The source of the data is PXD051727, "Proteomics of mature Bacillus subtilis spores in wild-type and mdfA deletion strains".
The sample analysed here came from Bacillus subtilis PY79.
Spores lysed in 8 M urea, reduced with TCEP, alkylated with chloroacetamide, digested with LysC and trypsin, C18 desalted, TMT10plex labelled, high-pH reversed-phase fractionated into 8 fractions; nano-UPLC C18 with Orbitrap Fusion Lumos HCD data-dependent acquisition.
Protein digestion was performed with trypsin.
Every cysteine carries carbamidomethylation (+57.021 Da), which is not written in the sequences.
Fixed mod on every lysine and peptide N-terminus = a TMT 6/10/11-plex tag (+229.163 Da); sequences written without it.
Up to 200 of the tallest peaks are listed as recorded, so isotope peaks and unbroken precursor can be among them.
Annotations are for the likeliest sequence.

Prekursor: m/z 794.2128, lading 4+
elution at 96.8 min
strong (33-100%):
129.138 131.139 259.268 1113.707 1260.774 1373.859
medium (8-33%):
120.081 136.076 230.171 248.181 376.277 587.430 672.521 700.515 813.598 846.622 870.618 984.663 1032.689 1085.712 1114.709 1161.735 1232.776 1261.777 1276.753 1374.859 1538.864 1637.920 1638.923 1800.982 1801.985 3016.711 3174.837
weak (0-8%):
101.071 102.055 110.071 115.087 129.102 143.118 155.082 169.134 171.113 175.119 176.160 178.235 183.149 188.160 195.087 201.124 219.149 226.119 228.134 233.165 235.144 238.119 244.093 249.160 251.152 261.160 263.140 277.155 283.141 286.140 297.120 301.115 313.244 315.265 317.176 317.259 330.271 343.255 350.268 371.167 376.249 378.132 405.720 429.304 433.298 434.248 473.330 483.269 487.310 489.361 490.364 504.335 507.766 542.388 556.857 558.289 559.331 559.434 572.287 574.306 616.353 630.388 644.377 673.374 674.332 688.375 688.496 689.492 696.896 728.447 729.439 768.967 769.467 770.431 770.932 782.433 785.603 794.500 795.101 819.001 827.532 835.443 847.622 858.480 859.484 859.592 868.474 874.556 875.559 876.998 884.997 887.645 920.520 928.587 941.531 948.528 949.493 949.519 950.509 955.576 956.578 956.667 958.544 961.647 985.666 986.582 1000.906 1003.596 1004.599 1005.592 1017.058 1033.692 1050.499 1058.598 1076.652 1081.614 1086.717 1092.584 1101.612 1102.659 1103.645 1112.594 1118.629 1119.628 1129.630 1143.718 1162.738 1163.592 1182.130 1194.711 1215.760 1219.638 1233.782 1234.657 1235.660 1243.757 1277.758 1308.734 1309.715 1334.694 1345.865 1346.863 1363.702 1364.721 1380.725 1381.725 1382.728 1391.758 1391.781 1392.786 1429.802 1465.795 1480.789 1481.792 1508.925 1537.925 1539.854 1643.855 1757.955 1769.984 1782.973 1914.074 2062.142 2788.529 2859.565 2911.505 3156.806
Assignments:
- b7+, 1260.774
- b6+, 1113.707
- reporter, 129.138
- b8+, 1373.859
- reporter, 131.139
- intact tag, 230.171
- y3+, 846.622
- a6+, 1085.712
- a7+, 1232.776
- b7+ 13C, 1261.777
- y9+, 1538.864
- y1+, 376.277
- b5+, 984.663
- b6+ 13C, 1114.709
- y11+, 1800.982
- y6+, 1161.735
- immonium Y, 136.076
- y11+ 13C, 1801.985
- y7+, 1276.753
- b2+, 700.515
- immonium F, 120.081
- b1+, 587.430
- b3+, 813.598
- a2+, 672.521
- b8+ 13C, 1374.859
- y10+, 1637.920
- y10+ 13C, 1638.923
- b4+, 870.618
- y5+, 1032.689
- y2+, 489.361
- y8+, 1391.781
- y12+, 1914.074
- a5+, 956.667
- a6+ 13C, 1086.717
- b5+ 13C, 985.666
- a7+ 13C, 1233.782
- y4+, 961.647
- a3+, 785.603
- a8+, 1345.865
- y6+ 13C, 1162.738
- y7+ 13C, 1277.758
- a8+ 13C, 1346.863
- b7-NH3+, 1243.757
- b9++, 768.967
- internal-YV-CO, 235.144
- internal-EADK, 673.374
- a1+, 559.434
- y11-H2O+, 1782.973
- y8+ 13C, 1392.786
- internal-IY-CO, 249.160
- y6-H2O+, 1143.718
- internal-YV, 263.140
- immonium E, 102.055
- y12-H2O++, 948.528
- internal-GNE, 301.115
- internal-IY, 277.155
- y9+ 13C, 1539.854
- internal-FI-CO, 233.165
- internal-NE, 244.093
- internal-FI, 261.160
- internal-IG, 171.113
- y3+ 13C, 847.622
- internal-FDD, 378.132
- internal-IG-CO, 143.118
- y2+ 13C, 490.364
- y5+ 13C, 1033.692
Peptide: KIIGNEFIYVFDDEADKLK [99%]
PTMs: only the fixed ones
Chemical formula: C137[13C]16H241N27[15N]4O40
Share of listed intensity explained: 65%
Precursor neutral mass: 3172.822 Da